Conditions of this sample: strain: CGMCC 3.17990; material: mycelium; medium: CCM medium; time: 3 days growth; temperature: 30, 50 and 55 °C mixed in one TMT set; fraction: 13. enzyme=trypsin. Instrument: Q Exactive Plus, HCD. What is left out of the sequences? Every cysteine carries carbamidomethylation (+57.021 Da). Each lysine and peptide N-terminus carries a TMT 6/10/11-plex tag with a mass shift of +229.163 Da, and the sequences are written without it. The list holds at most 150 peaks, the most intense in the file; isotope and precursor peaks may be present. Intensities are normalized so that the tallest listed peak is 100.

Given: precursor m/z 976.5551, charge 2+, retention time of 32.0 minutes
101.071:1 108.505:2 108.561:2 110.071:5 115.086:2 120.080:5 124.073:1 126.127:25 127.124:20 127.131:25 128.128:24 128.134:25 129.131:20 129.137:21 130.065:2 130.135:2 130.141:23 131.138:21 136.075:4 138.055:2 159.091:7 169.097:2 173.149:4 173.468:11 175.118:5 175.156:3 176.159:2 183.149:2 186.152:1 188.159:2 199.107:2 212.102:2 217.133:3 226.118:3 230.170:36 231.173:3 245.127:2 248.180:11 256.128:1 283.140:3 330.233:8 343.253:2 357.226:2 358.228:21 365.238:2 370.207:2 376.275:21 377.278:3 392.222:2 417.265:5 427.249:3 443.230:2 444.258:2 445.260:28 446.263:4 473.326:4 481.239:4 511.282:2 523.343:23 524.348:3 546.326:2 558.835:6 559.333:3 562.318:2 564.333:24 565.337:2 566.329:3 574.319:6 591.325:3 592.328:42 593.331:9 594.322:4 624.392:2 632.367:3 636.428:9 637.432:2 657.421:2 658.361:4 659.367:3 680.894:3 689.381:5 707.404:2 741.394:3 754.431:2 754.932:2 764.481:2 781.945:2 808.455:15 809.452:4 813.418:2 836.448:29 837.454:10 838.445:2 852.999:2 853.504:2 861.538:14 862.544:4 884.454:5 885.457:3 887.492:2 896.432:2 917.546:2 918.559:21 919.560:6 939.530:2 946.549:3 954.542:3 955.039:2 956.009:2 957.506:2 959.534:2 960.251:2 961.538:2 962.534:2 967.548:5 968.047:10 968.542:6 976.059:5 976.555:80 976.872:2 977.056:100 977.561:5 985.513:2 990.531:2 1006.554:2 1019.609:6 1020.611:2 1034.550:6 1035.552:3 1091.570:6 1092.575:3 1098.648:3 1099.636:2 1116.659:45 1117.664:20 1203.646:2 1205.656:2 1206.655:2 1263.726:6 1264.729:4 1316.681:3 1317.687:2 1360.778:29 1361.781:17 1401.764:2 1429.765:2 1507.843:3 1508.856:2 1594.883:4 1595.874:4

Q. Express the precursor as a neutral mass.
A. Evaluating 2 × (m/z − 1.00728) gives 1951.096 Da.

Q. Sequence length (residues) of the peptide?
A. Residues: 13.

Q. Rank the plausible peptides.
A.
  QSFPFPTGPQIFK (confidence 99%)

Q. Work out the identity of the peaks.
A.
m/z 376.28: y1
m/z 523.34: y2
m/z 636.43: y3
m/z 764.48: y4
m/z 861.54: y5
m/z 918.56: y6
m/z 1019.61: y7
m/z 1116.66: y8
m/z 558.84: y8²⁺
m/z 1263.73: y9
m/z 632.37: y9²⁺
m/z 1360.78: y10
m/z 680.89: y10²⁺
m/z 1507.84: y11
m/z 754.43: y11²⁺
m/z 1594.88: y12
m/z 358.23: b1
m/z 445.26: b2
m/z 592.33: b3
m/z 689.38: b4
m/z 836.45: b5
m/z 1034.55: b7
m/z 1091.57: b8
m/z 1316.68: b10
m/z 1429.77: b11
m/z 1098.65: y8-H2O
m/z 1099.64: y8-NH3
m/z 427.25: b2-H2O
m/z 574.32: b3-H2O
m/z 330.23: a1
m/z 417.27: a2
m/z 564.33: a3
m/z 808.46: a5
m/z 1006.55: a7
m/z 1401.76: a11
m/z 967.55: precursor-H2O²⁺
m/z 968.05: precursor-NH3²⁺
m/z 976.56: precursor²⁺
m/z 199.11: internal-PT
m/z 217.13: internal-FP-CO
m/z 226.12: internal-PQ
m/z 245.13: internal-FP
m/z 256.13: internal-PTG
m/z 283.14: internal-GPQ
m/z 443.23: internal-PFPT
m/z 481.24: internal-PTGPQ
m/z 594.32: internal-PTGPQI
m/z 101.07: imm. Q
m/z 120.08: imm. F
m/z 230.17: intact tag
m/z 126.13: reporter ion
m/z 127.12: reporter ion
m/z 127.13: reporter ion
m/z 128.13: reporter ion
m/z 128.13: reporter ion
m/z 129.13: reporter ion
m/z 129.14: reporter ion
m/z 130.14: reporter ion
m/z 130.14: reporter ion
m/z 131.14: reporter ion
m/z 231.17: intact tag M+1
m/z 377.28: y1 M+1
m/z 446.26: b2 M+1
m/z 524.35: y2 M+1
m/z 559.33: y8²⁺ M+1
m/z 565.34: a3 M+1
m/z 593.33: b3 M+1
m/z 637.43: y3 M+1
m/z 754.93: y11²⁺ M+1
m/z 809.45: a5 M+1
m/z 837.45: b5 M+1
m/z 862.54: y5 M+1
m/z 919.56: y6 M+1
m/z 968.54: precursor-NH3²⁺ M+1
m/z 977.06: precursor²⁺ M+1
m/z 977.56: precursor²⁺ M+2
m/z 1020.61: y7 M+1
m/z 1035.55: b7 M+1
m/z 1092.58: b8 M+1
m/z 1117.66: y8 M+1
m/z 1264.73: y9 M+1
m/z 1317.69: b10 M+1
m/z 1361.78: y10 M+1
m/z 1508.86: y11 M+1
m/z 1595.87: y12 M+1

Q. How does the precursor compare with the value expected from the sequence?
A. The mass error is -0.9 ppm, as the calculated m/z is 976.5559.

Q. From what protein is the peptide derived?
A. enoyl-[acyl-carrier-protein] reductase (CTHT_0013250, G0S1D9, Chaetomium thermophilum), residues 349 to 361.